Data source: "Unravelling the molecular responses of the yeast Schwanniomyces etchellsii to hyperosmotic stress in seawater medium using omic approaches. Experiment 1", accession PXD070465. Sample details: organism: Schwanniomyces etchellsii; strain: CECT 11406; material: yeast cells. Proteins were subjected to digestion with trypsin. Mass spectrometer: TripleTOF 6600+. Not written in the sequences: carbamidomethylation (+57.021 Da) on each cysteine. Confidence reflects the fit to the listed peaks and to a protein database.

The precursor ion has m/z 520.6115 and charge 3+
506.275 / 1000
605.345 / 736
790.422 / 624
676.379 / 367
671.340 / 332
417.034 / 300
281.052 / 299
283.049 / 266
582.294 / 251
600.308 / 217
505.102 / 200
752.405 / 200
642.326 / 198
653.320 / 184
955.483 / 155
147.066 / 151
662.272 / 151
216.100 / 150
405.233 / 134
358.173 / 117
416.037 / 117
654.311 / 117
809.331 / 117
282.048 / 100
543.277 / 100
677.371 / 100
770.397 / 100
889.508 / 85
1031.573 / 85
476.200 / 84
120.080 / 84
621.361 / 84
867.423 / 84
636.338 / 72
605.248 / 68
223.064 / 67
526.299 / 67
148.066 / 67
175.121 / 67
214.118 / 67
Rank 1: EAISQAAVNAVTMVR
Est. probability: 99%
Alternative assignments: none close
Error: -0.7 ppm; Backbone bonds with an ion: 9 of 14; Residues whose order the peaks leave open: E1-Q5, M13-V14
Ion assignments: 175.121 y1 +R; 405.233 y3 +MV; 506.275 y4 +T; 605.345 y5 +V; 676.379 y6 +A; 790.422 y7 +N; 889.508 y8 +V; 1031.573 y10 +AA; 600.308 b6; 671.340 b7 +A; 770.397 b8 +V; 955.483 b10 +NA; 582.294 b6-H2O; 653.320 b7-H2O; 654.311 b7-NH3; 752.405 b8-H2O; 867.423 b9-NH3; 214.118 int. VN; 216.100 int. SQ; 358.173 int. SQAA